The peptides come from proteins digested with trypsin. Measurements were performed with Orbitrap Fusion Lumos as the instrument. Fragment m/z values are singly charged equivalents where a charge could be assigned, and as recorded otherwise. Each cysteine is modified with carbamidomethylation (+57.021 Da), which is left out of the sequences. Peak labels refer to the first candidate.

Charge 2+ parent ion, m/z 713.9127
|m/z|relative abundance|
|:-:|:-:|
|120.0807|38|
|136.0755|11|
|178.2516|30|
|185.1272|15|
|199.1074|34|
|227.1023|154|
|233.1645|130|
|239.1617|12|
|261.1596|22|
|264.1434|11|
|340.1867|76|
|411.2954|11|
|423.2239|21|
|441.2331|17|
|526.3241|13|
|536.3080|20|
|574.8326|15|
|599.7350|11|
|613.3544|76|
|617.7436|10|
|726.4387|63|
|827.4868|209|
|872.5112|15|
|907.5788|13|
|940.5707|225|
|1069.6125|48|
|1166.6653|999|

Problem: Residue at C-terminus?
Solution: Arginine, symbol R.

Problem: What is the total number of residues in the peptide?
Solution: Residues: 12.

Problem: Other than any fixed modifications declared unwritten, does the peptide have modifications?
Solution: Yes, the peptide is modified: a heavy SILAC label on R12.

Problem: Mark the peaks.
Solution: 1166.6653 [y10], 940.5707 [y8], 827.4868 [y7], 227.1023 [internal PE], 233.1645 [a2], 613.3544 [y5], 340.1867 [internal IPE], 726.4387 [y6], 1069.6125 [y9], 120.0807 [immonium F], 199.1074 [internal PE-28], 261.1596 [b2], 441.2331 [internal PEIT], 574.8326 [y10-18^2], 185.1272 [y1], 526.3241 [y4], 411.2954 [y3]

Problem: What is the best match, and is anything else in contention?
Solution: FIPEITISDILR[Label:13C(6)15N(4)] (prob. 0.99)